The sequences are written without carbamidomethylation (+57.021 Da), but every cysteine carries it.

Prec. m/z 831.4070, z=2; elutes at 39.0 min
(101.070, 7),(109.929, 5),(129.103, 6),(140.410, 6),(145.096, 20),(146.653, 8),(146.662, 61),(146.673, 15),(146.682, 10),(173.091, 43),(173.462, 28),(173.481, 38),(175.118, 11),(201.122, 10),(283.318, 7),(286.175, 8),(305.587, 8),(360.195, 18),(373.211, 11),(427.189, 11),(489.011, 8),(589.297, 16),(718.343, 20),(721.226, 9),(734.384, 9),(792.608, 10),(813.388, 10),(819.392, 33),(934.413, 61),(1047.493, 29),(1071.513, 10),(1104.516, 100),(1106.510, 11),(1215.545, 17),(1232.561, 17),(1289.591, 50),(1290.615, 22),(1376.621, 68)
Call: TAISGQGLDTETQGQR, confident
Theoretical neutral mass: 1660.8016 Da; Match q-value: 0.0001; Source protein: Ankyrin-3-like isoform X5 (ROHU_005226, A0A498NCQ5); Order not fixed by the main ion series: T1-A2, T12-Q13, G14-Q15
Explained peaks:
y1	175.118
y3	360.195
y5	589.297
y6	718.343
y7	819.392
y8	934.413
y9	1047.493
y10	1104.516
y11	1232.561
y12	1289.591
y13	1376.621
b2	173.091
b3	286.175
b4	373.211
y11-NH3	1215.545
a2	145.096
IS internal	201.122
immonium Q	101.070

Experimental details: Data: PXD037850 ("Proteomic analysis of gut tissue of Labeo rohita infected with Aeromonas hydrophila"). Organism(s): Labeo rohita. The sample: material: intestine tissue; treatment: vehicle (PBS injection); time: 48 hours post infection. Proteins were digested with trypsin. The mass spectrometer used was Orbitrap Fusion, with HCD as the fragmentation method.